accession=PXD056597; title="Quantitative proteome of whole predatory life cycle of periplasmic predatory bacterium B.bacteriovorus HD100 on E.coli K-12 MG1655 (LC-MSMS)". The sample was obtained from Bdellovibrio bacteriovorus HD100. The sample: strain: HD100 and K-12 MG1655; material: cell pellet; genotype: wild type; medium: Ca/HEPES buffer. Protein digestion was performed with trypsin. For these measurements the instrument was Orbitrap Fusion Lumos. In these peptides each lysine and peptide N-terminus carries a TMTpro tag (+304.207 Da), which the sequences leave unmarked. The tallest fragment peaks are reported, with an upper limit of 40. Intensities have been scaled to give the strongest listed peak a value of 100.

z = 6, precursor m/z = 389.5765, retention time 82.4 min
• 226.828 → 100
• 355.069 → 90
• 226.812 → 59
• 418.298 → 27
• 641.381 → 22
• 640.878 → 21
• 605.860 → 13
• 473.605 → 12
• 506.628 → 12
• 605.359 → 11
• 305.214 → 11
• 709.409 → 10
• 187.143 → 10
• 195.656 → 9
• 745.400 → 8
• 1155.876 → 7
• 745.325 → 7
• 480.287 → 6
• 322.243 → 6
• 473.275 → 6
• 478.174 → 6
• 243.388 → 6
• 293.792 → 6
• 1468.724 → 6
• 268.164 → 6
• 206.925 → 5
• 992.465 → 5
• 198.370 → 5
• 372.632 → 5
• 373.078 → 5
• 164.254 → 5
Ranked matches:
1) ILATLVHALHTHNKR, probability 90%
Formula: C93[13C]14H180N28[15N]4O25
Precursor mass error: +0.2 ppm
Bonds covered: 5 of 14
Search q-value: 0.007
Species: Bdellovibrio bacteriovorus
Matched peaks:
• 226.828 → 100 "?"
• 355.069 → 90 "?"
• 226.812 → 59 "?"
• 418.298 → 27 "b1"
• 641.381 → 22 "y8++ M+1"
• 640.878 → 21 "y8++"
• 605.860 → 13 "y7++ M+1"
• 473.605 → 12 "?"
• 506.628 → 12 "?"
• 605.359 → 11 "y7++"
• 305.214 → 11 "cleaved tag"
• 709.409 → 10 "y9++"
• 187.143 → 10 "?"
• 195.656 → 9 "?"
• 745.400 → 8 "?"
• 1155.876 → 7 "?"
• 745.325 → 7 "?"
• 480.287 → 6 "y5++"
• 322.243 → 6 "?"
• 473.275 → 6 "y9+++"
• 478.174 → 6 "?"
• 243.388 → 6 "?"
• 293.792 → 6 "?"
• 1468.724 → 6 "?"
• 268.164 → 6 "?"
• 206.925 → 5 "?"
• 992.465 → 5 "?"
• 198.370 → 5 "?"
• 372.632 → 5 "?"
• 373.078 → 5 "?"
• 164.254 → 5 "?"